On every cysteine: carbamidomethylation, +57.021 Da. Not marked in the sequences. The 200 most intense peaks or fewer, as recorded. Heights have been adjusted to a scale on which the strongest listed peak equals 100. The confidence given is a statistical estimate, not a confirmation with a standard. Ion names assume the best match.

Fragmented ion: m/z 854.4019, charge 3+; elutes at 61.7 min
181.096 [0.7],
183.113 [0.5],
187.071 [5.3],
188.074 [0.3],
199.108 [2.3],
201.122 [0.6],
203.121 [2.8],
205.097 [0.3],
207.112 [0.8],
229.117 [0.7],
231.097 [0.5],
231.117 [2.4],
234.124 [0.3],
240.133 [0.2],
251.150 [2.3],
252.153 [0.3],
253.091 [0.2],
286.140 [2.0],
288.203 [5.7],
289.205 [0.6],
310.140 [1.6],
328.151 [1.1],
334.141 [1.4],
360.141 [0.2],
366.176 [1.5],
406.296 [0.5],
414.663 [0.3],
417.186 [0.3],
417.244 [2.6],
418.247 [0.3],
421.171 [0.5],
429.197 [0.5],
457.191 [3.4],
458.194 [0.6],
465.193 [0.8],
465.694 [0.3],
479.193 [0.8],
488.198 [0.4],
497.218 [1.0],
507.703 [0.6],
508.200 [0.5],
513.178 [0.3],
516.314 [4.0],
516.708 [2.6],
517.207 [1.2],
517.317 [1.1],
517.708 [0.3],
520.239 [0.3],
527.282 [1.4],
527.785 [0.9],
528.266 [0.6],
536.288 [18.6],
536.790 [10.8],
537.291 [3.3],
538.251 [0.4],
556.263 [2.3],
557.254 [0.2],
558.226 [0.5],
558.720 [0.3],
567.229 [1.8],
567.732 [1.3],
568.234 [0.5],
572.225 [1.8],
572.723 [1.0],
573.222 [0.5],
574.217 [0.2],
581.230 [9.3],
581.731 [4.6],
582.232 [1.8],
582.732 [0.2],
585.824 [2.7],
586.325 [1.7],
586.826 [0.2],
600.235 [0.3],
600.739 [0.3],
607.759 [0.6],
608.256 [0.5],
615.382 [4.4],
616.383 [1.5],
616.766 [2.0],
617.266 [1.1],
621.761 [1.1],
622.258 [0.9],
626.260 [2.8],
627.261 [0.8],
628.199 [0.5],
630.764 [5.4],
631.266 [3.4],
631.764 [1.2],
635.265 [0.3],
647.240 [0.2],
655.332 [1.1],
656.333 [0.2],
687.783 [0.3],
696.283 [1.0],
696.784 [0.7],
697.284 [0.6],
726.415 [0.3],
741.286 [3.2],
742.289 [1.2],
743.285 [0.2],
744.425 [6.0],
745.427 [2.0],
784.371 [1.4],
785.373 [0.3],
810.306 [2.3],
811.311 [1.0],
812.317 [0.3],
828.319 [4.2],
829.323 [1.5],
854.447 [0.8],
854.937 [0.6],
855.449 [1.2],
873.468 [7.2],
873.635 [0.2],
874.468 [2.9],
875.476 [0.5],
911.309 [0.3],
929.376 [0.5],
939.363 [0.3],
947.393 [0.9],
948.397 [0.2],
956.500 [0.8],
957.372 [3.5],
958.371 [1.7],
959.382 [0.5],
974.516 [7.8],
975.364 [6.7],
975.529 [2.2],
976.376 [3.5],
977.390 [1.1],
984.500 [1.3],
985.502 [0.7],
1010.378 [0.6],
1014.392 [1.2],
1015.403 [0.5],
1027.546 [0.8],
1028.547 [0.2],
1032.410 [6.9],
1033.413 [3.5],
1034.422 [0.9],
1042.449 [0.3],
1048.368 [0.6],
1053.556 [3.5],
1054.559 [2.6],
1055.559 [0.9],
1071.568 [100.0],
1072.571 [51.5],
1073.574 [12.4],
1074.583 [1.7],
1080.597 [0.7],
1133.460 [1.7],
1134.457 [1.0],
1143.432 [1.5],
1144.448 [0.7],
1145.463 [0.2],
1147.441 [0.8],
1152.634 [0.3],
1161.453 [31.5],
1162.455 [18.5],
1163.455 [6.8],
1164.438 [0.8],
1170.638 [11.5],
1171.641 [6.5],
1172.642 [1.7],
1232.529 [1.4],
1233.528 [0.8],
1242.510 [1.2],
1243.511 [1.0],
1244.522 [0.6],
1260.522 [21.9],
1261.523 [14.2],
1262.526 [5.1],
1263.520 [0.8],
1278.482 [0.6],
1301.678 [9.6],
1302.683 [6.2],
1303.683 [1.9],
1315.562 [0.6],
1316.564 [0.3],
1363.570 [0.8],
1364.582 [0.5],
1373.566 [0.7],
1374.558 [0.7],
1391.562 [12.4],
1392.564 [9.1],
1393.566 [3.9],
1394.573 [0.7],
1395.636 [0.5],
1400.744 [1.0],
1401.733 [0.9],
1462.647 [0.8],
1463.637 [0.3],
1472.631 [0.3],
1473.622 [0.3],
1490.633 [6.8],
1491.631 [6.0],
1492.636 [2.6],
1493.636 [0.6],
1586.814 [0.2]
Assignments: y(9) (1071.57) | y(9) M+1 (1072.57) | b(10) (1161.45) | b(11) (1260.52) | y(9)++ (536.29) | b(10) M+1 (1162.46) | b(11) M+1 (1261.52) | b(12) (1391.56) | y(9) M+2 (1073.57) | y(10) (1170.64) | y(9)++ M+1 (536.79) | y(11) (1301.68) | b(10)++ (581.23) | b(12) M+1 (1392.56) | y(8) (974.52) | y(7) (873.47) | b(9) (1032.41) | b(13) (1490.63) | b(10) M+2 (1163.46) | y(10) M+1 (1171.64) | y(11) M+1 (1302.68) | b(13) M+1 (1491.63) | y(6) (744.43) | y(2) (288.20) | b(11)++ (630.76) | int(GE) (187.07) | b(11) M+2 (1262.53) | b(10)++ M+1 (581.73) | y(5) (615.38) | b(7) (828.32) | y(4) (516.31) | b(12) M+2 (1393.57) | b(8)-H2O (957.37) | y(9)-H2O (1053.56) | b(9) M+1 (1033.41) | int(PTEE) (457.19) | b(11)++ M+1 (631.27) | y(9)++ M+2 (537.29) | b(6) (741.29) | y(7) M+1 (874.47) | int(VM-CO) (203.12) | b(5) (626.26) | y(10)++ (585.82) | y(9)-H2O M+1 (1054.56) | b(9)++ (516.71) | b(13) M+2 (1492.64) | y(3) (417.24) | int(VM) (231.12) | b(7)-H2O (810.31) | b(2) (251.15) | int(PTEEV) (556.26) | int(PT) (199.11) | y(8) M+1 (975.53) | int(GEV) (286.14) | y(6) M+1 (745.43) | y(11) M+2 (1303.68) | b(10)-H2O++ (572.23) | b(10)++ M+2 (582.23) | a(10) (1133.46) | b(8)-H2O M+1 (958.37) | y(10) M+2 (1172.64) | y(9) M+3 (1074.58) | y(10)++ M+1 (586.33) | int(PTE-H2O) (310.14) | b(10)-H2O (1143.43) | b(7) M+1 (829.32) | b(3) (366.18) | y(5) M+1 (616.38) | a(11) (1232.53) | y(9)-H2O++ (527.28) | int(FGE) (334.14) | b(6) M+1 (742.29) | b(11)-H2O (1242.51) | b(11)++ M+2 (631.76) | b(9)-H2O (1014.39) | b(9)++ M+1 (517.21) | y(4) M+1 (517.32) | b(11)-H2O++ (621.76) | int(PTEEVV) (655.33) | int(PTE) (328.15) | y(12) (1400.74) | b(12)++ (696.28) | b(11)-H2O M+1 (1243.51) | b(10)-H2O++ M+1 (572.72) | b(4) (497.22) | a(10) M+1 (1134.46) | b(7)-H2O M+1 (811.31) | b(11)-H2O++ M+1 (622.26) | y(9)-H2O++ M+1 (527.79) | b(9) M+2 (1034.42) | y(12) M+1 (1401.73) | y(9)-H2O M+2 (1055.56) | y(8)-H2O (956.50) | a(13) (1462.65) | a(11) M+1 (1233.53) | a(12) (1363.57) | b(11) M+3 (1263.52) | b(5) M+1 (627.26) | b(12)++ M+1 (696.78) | b(12) M+3 (1394.57) | b(10)-H2O M+1 (1144.45) | int(EV) (229.12) | int(PT-H2O) (181.10) | int(EV-CO) (201.12) | b(11)-H2O M+2 (1244.52) | y(2) M+1 (289.21) | b(12)++ M+2 (697.28) | b(13) M+3 (1493.64) | b(9)-H2O++ (507.70) | int(PTEE) M+1 (458.19) | b(8)-H2O M+2 (959.38) | b(9)-H2O M+1 (1015.40) | y(7) M+2 (875.48) | int(TE) (231.10) | b(10)-H2O++ M+2 (573.22) | int(SFGE) (421.17) | a(12) M+1 (1364.58) | b(9)-H2O++ M+1 (508.20) | b(8)++ (488.20) | int(GEVM) (417.19) | b(9)++ M+2 (517.71) | int(HDME) (513.18) | y(3) M+1 (418.25) | b(13)-H2O (1472.63) | b(7)++ (414.66) | b(13)-H2O M+1 (1473.62) | b(7)-H2O M+2 (812.32) | y(6)-H2O (726.42) | int(GE) M+1 (188.07) | a(13) M+1 (1463.64) | int(FG) (205.10) | y(10)-H2O (1152.63) | b(2) M+1 (252.15) | b(6) M+2 (743.29) | int(HD) (253.09) | int(PTEEVV) M+1 (656.33) | y(10)++ M+2 (586.83) | int(TEE) (360.14) | b(10)++ M+3 (582.73) | y(14) (1586.81) | b(10)-H2O M+2 (1145.46)
Assignment: LHDMEDSFGEVMVPTEEVVEIR (prob. 0.99)
PTMs: none
Chemical formula: C110H173N27O39S2
Precursor error: +0.5 ppm
Explained intensity: 93%
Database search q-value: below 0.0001
Protein match: Transcription termination/antitermination protein NusG (nusG, A0A6L9JQS2)
Neutral mass: 2560.184 Da
Residues the ladder does not order: L1-H2, I21-R22

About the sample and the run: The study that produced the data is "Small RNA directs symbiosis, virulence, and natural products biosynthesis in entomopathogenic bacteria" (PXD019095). The sample was obtained from Photorhabdus laumondii. Enzyme used for proteolysis: trypsin. MS used: Q Exactive.